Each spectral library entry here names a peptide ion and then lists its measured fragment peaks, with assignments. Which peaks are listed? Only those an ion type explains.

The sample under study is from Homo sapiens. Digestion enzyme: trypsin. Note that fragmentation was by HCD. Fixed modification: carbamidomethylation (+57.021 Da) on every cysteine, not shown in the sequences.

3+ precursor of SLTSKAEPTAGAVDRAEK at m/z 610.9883
129.066 = 206 internal AG
129.102 = 2544 y1-H2O
130.086 = 793 y1-NH3
143.118 = 214 internal AV-CO
147.113 = 1084 y1
155.082 = 215 internal TA-H2O
171.113 = 359 internal AV
173.092 = 267 internal TA
173.129 = 9999 a2
181.097 = 487 internal PT-H2O
198.124 = 224 internal SK-H2O
199.108 = 422 internal PT
201.087 = 276 internal AE
201.124 = 2910 b2
216.134 = 987 internal SK
252.134 = 332 internal PTA-H2O
252.151 = 302 y4^2+
258.145 = 454 y2-H2O
270.146 = 205 internal PTA
284.161 = 340 b3-H2O
302.171 = 567 b3
317.182 = 487 internal TSK
329.182 = 367 y3-H2O
347.192 = 202 y3
371.191 = 388 b4-H2O
388.219 = 860 internal TSKA
394.717 = 360 y7^2+
398.202 = 217 internal PTAGA
398.714 = 334 b8-H2O^2+
416.214 = 421 internal SKAE
423.228 = 1153 y8^2+
449.237 = 347 b9-H2O^2+
458.745 = 890 y9^2+
503.294 = 1326 y4
509.271 = 281 y10^2+
513.267 = 332 b11-H2O^2+
517.298 = 258 b5
557.797 = 1377 b12^2+
570.329 = 458 b6-H2O
588.337 = 517 b6
601.295 = 242 y5-NH3
605.309 = 210 prec-NH3^3+
613.311 = 377 y12-H2O^2+
618.320 = 1695 y5
622.320 = 213 y12^2+
657.835 = 454 y13^2+
699.372 = 460 b7-H2O
721.884 = 644 y14^2+
765.400 = 746 y15^2+
788.434 = 1074 y7
806.925 = 206 y16-H2O^2+
807.420 = 373 y16-H2O^2+ iso1
815.924 = 977 y16^2+
827.438 = 456 y8-H2O
828.425 = 345 y8-NH3
845.448 = 5180 y8
897.466 = 519 b9-H2O
915.477 = 533 b9
916.484 = 3032 y9
1017.533 = 1079 y10
1043.543 = 206 b11
1243.625 = 516 y12
1314.666 = 611 y13
Estimated confidence: 99%

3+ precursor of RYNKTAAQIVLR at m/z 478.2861
136.076 = 2368 immonium Y
143.082 = 487 internal AA
145.098 = 1180 internal TA-CO
155.082 = 1281 internal TA-H2O
158.093 = 570 y1-NH3
173.092 = 2838 internal TA
175.119 = 5277 y1
200.104 = 762 internal AQ
271.176 = 1137 y2-NH3
273.147 = 1674 b4-NH3^2+
288.204 = 1638 y2
323.178 = 1359 b5-H2O^2+
332.184 = 732 b5^2+
358.696 = 1355 b6-H2O^2+
367.701 = 1957 b6^2+
387.272 = 6458 y3
403.221 = 671 b7^2+
434.215 = 1894 b3
458.742 = 585 b8-NH3^2+
467.252 = 547 b8^2+
472.282 = 1106 prec-H2O^3+
472.613 = 4396 prec-NH3^3+
500.356 = 9999 y4
562.312 = 5600 b4
611.394 = 1948 y5-NH3
628.416 = 7238 y5
645.346 = 722 b5-H2O
699.454 = 6352 y6
770.488 = 5297 y7
805.440 = 1065 b7
871.537 = 1071 y8
933.499 = 478 b8
Estimated confidence: 99%

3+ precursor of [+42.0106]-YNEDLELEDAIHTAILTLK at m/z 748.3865
130.086 = 1222 y1-NH3
136.076 = 3132 immonium Y
147.113 = 2529 y1
178.086 = 9999 a1
187.144 = 563 internal LT-CO
197.128 = 507 internal LT-H2O
201.123 = 1247 internal DL-CO
215.139 = 1332 internal LT
216.098 = 341 internal NE-CO
227.066 = 417 internal ED-H2O
229.118 = 879 internal DL
239.114 = 394 internal HT
243.134 = 1676 internal LE
244.093 = 1095 internal NE
245.077 = 1444 internal ED
260.197 = 1455 y2
286.176 = 278 internal TAI
292.129 = 328 a2
302.113 = 853 b2-H2O
303.097 = 1027 b2-NH3
310.150 = 296 internal HTA
316.114 = 333 internal EDA
320.124 = 2237 b2
340.150 = 589 internal EDL-H2O
358.161 = 1875 internal EDL
359.120 = 997 internal NED
361.244 = 1224 y3
423.235 = 928 internal AIHT
429.198 = 457 internal LEDA
432.140 = 702 b3-NH3
439.775 = 316 y8-H2O^2+
448.782 = 577 y8^2+
449.166 = 501 b3
471.246 = 239 internal DLEL
474.328 = 787 y4
487.203 = 621 internal EDLE
547.167 = 1327 b4-NH3
564.193 = 1193 b4
587.412 = 364 y5
598.356 = 262 y11^2+
658.450 = 670 y6
662.876 = 336 y12^2+
677.277 = 233 b5
719.420 = 519 y13^2+
759.497 = 1322 y7
783.941 = 237 y14^2+
784.445 = 285 y14^2+ iso1
806.320 = 301 b6
878.546 = 262 y8-H2O
896.556 = 2328 y8
1009.639 = 521 y9
1080.678 = 368 y10
1195.704 = 744 y11
1324.746 = 858 y12
1437.831 = 478 y13
1438.835 = 488 y13 iso1
1566.872 = 315 y14
Estimated confidence: 99%